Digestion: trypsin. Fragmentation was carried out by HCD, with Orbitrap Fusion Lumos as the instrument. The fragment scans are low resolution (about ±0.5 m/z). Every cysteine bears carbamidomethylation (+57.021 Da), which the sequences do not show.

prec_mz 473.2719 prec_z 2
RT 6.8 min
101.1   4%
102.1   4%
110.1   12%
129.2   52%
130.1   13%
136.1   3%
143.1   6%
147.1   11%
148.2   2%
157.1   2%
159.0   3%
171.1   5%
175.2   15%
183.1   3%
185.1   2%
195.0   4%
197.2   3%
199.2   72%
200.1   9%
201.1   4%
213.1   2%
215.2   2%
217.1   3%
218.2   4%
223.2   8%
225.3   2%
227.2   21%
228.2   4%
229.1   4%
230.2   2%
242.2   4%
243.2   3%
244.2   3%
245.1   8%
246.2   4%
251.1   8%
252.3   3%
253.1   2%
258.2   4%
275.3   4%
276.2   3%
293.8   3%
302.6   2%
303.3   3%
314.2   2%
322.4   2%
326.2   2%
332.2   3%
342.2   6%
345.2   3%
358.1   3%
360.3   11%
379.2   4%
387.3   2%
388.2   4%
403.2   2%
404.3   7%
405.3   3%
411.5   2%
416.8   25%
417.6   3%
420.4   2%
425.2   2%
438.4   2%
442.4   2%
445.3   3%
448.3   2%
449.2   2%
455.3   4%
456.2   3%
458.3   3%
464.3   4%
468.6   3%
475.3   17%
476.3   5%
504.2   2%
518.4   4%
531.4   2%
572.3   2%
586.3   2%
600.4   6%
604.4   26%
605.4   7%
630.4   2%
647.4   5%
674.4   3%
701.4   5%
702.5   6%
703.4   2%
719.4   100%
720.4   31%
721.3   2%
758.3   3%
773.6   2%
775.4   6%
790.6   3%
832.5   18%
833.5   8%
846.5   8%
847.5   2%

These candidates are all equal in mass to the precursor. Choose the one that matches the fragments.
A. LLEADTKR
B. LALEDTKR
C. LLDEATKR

Which one? C, LLDEATKR. Number of matched b and y ions: 8 for A, 6 for B and 12 for C.

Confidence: 99%
Identified fragments: 719.4 (y6), 199.2 (a2), 720.4 (y6 iso1), 604.4 (y5), 416.8 (y7++), 227.2 (b2), 832.5 (y7), 475.3 (y4), 175.2 (y1), 360.3 (y6++), 833.5 (y7 iso1), 404.3 (y3), 605.4 (y5 iso1), 342.2 (b3), 476.3 (y4 iso1), 701.4 (y6-H2O), 303.3 (y2), 405.3 (y3 iso1), 458.3 (y4-NH3), 586.3 (y5-H2O), 314.2 (a3), 157.1 (y1-H2O), 387.3 (y3-NH3)